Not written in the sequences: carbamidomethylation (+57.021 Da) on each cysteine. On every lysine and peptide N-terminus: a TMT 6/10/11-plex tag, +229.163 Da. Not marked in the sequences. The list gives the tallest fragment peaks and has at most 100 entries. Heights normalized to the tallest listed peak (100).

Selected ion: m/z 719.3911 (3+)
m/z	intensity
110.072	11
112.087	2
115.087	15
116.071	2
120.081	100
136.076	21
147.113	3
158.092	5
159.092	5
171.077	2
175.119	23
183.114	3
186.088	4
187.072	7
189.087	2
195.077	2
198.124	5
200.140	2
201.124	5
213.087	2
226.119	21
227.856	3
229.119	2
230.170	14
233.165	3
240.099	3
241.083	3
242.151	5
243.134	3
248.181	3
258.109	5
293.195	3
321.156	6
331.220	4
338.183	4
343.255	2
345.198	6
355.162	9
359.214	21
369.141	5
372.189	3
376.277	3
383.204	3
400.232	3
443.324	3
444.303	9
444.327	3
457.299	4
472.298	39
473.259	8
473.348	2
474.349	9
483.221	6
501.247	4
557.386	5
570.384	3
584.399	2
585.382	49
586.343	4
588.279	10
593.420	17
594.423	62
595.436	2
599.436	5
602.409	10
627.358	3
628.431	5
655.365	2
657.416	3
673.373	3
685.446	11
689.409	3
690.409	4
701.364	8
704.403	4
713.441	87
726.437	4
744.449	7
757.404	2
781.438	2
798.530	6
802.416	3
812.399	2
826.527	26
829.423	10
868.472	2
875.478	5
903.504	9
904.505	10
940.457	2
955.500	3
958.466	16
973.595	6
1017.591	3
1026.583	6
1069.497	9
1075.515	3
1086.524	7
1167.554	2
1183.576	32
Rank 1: EILQLFPQEQLSYYR, 0.99
Chemical formula: C98[13C]4H155N22[15N]O28
Calculated monoisotopic mass: 2155.1516 Da
Precursor error: -0.1 ppm
Backbone bonds with an ion: 14 of 14
Protein match: RE61424p (Dmel\CG1888, Q7JWH6)
Protein positions: 294-308
Organism: Drosophila melanogaster
Order taken from the database: none
What each peak is:
imm R-17 112.09
imm F 120.08
imm Y 136.08
y1-17 158.09
y1 175.12
int. LS-18 183.11
int. PQ-28 198.12
int. LS 201.12
int. PQ 226.12
intact tag 230.17
int. QE-18 240.10
int. LQ 242.15
int. QE 258.11
y2-17 321.16
a1 331.22
y2 338.18
int. PQE 355.16
b1 359.21
a2 444.30
b2 472.30
int. PQEQ 483.22
y3 501.25
a3 557.39
b3 585.38
y4 588.28
a4 685.45
y5 701.36
b4 713.44
a5 798.53
y6-17 812.40
b5 826.53
y6 829.42
y7-18 940.46
y7 958.47
b6 973.60
y8-17 1069.50
y8 1086.52
y9 1183.58

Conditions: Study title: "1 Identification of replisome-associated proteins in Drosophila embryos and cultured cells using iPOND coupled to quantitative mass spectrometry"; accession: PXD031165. The material is from Drosophila melanogaster. For digestion, trypsin was used. Fragmentation was carried out by HCD.